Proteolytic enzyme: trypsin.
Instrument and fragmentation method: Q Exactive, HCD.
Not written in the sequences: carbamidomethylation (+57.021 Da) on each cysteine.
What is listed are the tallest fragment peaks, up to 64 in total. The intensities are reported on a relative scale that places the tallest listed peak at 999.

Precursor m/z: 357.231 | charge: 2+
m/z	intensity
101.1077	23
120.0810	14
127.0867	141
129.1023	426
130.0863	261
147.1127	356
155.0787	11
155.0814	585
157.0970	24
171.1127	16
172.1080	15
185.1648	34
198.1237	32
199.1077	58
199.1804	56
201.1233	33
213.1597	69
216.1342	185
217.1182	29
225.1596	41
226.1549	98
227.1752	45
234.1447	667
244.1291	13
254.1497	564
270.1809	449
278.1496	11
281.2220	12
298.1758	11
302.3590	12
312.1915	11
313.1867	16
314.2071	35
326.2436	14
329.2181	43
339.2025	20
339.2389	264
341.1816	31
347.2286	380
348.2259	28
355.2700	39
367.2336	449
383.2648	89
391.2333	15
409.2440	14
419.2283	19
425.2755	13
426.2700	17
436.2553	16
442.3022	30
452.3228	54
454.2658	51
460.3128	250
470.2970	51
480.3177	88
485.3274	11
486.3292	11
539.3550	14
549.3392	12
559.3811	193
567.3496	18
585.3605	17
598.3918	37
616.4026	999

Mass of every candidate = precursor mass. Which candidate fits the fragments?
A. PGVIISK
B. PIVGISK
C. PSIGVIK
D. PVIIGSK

A fits best. Matched fragment ions of the b and y series: 11 for A, 7 for B, 5 for C and 5 for D.

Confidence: 99%
Assignments: 101.1077 (immonium K), 127.0867 (a2), 129.1023 (y1-H2O), 130.0863 (y1-NH3), 147.1127 (y1), 155.0814 (b2), 157.0970 (internal GV), 185.1648 (internal VI-CO), 199.1804 (internal II-CO), 201.1233 (internal IS), 213.1597 (internal VI), 216.1342 (y2-H2O), 217.1182 (y2-NH3), 226.1549 (a3), 227.1752 (internal II), 234.1447 (y2), 254.1497 (b3), 270.1809 (internal GVI), 314.2071 (internal IIS), 326.2436 (internal VII), 329.2181 (y3-H2O), 339.2389 (a4), 347.2286 (y3), 348.2259 (prec-H2O²⁺), 367.2336 (b4), 383.2648 (internal GVII), 442.3022 (y4-H2O), 452.3228 (a5), 460.3128 (y4), 480.3177 (b5), 539.3550 (a6), 549.3392 (b6-H2O), 559.3811 (y5), 567.3496 (b6), 598.3918 (y6-H2O), 616.4026 (y6)